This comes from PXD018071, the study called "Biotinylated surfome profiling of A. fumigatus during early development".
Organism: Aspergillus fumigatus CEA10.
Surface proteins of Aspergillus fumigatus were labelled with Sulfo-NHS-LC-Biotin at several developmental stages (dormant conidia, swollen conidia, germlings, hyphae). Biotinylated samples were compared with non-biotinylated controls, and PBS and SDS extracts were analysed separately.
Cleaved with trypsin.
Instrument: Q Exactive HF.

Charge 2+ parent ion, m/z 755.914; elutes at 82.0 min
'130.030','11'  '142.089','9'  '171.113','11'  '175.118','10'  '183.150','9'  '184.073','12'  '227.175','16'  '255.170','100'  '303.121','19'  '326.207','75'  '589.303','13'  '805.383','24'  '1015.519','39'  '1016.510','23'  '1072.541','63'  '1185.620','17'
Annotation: 175.118 -> y1 +R | 589.303 -> y5 | 805.383 -> y7 +SE | 1015.519 -> y9 +PL | 1072.541 -> y10 +G | 1185.620 -> y11 +I | 142.089 -> b1 +[Formyl]-L | 255.170 -> b2 +L | 326.207 -> b3 +A | 227.175 -> a2 | 171.113 -> internal IG
Matches: {"[Formyl]-LLAIGPLSEQTGQR": 0.85}
Monoisotopic mass: 1509.8151 Da
Intensity explained: 84%
Bond coverage: 8 of 13
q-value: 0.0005
Source protein: Pyruvate carboxylase (KXV57_001557, A0A8H4IDC9)
Location: 1074-1087
Organism: Aspergillus fumigatus
Order not fixed by the main ion series: P6-L7, S8-E9, Q10-Q13